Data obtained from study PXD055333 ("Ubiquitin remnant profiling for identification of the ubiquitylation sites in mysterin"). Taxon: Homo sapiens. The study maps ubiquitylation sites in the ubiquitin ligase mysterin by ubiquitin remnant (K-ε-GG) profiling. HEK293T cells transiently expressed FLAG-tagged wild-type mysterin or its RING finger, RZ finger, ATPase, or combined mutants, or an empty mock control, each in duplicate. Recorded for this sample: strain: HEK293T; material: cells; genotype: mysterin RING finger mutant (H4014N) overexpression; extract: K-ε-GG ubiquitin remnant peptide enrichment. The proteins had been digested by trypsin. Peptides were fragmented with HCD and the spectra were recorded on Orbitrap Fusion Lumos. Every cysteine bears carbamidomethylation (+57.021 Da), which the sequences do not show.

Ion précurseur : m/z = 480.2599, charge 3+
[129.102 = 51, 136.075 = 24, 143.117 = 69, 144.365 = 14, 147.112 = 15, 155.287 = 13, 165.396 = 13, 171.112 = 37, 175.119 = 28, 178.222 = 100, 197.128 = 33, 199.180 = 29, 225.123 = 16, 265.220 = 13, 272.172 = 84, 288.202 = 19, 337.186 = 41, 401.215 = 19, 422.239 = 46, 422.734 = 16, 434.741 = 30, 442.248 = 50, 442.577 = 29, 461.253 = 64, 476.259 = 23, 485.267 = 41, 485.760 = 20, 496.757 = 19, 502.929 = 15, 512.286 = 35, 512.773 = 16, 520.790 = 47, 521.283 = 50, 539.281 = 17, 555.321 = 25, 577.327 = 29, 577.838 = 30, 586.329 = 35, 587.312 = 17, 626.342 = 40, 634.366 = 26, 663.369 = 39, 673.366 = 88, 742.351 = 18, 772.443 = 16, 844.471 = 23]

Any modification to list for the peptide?
Yes, the following: cyclisation to pyroglutamate on the N-terminus and a diglycine remnant of ubiquitin on K4.

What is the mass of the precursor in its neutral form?
Multiplying (m/z − 1.00728) by 3 gives a neutral mass of 1437.758 Da.

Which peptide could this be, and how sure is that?
(-17.03)-QLEK(+114.04)AVSGKEPR
Match probability: 0.99

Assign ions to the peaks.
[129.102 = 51 ?, 136.075 = 24 ?, 143.117 = 69 ?, 144.365 = 14 ?, 147.112 = 15 ?, 155.287 = 13 ?, 165.396 = 13 ?, 171.112 = 37 ?, 175.119 = 28 y1+, 178.222 = 100 ?, 197.128 = 33 a2+, 199.180 = 29 ?, 225.123 = 16 b2+, 265.220 = 13 ?, 272.172 = 84 y2+, 288.202 = 19 ?, 337.186 = 41 y6++, 401.215 = 19 y3+, 422.239 = 46 y8++, 422.734 = 16 ?, 434.741 = 30 ?, 442.248 = 50 ?, 442.577 = 29 ?, 461.253 = 64 ?, 476.259 = 23 ?, 485.267 = 41 ?, 485.760 = 20 ?, 496.757 = 19 ?, 502.929 = 15 ?, 512.286 = 35 y4-NH3+, 512.773 = 16 ?, 520.790 = 47 ?, 521.283 = 50 ?, 539.281 = 17 ?, 555.321 = 25 ?, 577.327 = 29 ?, 577.838 = 30 ?, 586.329 = 35 y5+, 587.312 = 17 ?, 626.342 = 40 ?, 634.366 = 26 ?, 663.369 = 39 ?, 673.366 = 88 y6+, 742.351 = 18 ?, 772.443 = 16 y7+, 844.471 = 23 ?]

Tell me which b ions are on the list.
b2.